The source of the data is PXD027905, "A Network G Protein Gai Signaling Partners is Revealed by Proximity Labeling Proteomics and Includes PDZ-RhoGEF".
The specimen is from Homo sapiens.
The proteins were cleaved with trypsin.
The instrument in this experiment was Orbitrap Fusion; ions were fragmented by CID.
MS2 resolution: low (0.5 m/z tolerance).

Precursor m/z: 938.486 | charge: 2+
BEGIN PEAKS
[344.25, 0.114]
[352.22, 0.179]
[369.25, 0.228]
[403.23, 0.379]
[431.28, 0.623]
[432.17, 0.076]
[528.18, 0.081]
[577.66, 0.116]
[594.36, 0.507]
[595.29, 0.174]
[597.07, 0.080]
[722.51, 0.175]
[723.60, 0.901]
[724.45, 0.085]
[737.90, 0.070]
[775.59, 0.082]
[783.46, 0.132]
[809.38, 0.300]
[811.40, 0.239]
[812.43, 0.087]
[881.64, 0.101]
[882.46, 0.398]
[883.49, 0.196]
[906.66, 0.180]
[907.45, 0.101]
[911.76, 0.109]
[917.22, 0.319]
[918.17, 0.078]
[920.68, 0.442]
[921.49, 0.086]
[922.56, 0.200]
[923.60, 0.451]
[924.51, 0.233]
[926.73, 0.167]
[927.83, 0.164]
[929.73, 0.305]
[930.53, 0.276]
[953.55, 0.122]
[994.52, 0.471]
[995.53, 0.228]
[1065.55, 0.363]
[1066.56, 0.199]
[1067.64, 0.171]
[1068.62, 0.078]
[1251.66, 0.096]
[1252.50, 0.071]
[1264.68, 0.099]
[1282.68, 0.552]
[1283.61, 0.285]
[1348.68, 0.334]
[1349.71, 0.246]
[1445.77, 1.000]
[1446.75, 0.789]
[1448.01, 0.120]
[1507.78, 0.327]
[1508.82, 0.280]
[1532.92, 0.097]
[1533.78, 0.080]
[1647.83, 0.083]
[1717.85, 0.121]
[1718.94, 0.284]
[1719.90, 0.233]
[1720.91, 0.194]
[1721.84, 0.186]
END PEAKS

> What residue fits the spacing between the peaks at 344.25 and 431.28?
A residue mass of 87.03, that of serine (S), matches the observed gap of 87.03.

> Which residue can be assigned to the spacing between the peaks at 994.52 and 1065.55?
The difference is 71.03, which corresponds to alanine (A), residue mass 71.04.

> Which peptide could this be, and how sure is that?
(tmt)-GGSPPWAANSQPQPPR
Confidence: very high

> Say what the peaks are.
| m/z | ion |
|---|---|
| 369.25 | y3 |
| 594.36 | y5 |
| 722.51 | y6 |
| 809.38 | y7 |
| 923.60 | y8 |
| 994.52 | y9 |
| 1065.55 | y10 |
| 1251.66 | y11 |
| 1348.68 | y12 |
| 1445.77 | y13 |
| 723.60 | y13++ |
| 1532.92 | y14 |
| 344.25 | b2 |
| 431.28 | b3 |
| 528.18 | b4 |
| 811.40 | b6 |
| 882.46 | b7 |
| 953.55 | b8 |
| 1282.68 | b11 |
| 1507.78 | b13 |
| 352.22 | y3-NH3 |
| 1264.68 | b11-H2O |
| 403.23 | a3 |
| 783.46 | a6 |
| 929.73 | prec-H2O++ |
| 432.17 | b3 M+1 |
| 595.29 | y5 M+1 |
| 812.43 | b6 M+1 |
| 883.49 | b7 M+1 |
| 924.51 | y8 M+1 |
| 995.53 | y9 M+1 |
| 1066.56 | y10 M+1 |
| 1252.50 | y11 M+1 |
| 1283.61 | b11 M+1 |
| 1349.71 | y12 M+1 |
| 1446.75 | y13 M+1 |
| 1508.82 | b13 M+1 |
| 1533.78 | y14 M+1 |

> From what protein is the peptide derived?
Myosin light chain kinase, smooth muscle (MYLK, Q15746), residues 303 to 318.

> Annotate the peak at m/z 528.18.
That peak, m/z 528.18, is b4: the first 4 residues (GGSP), charge 1+.

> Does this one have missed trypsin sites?
No site was missed.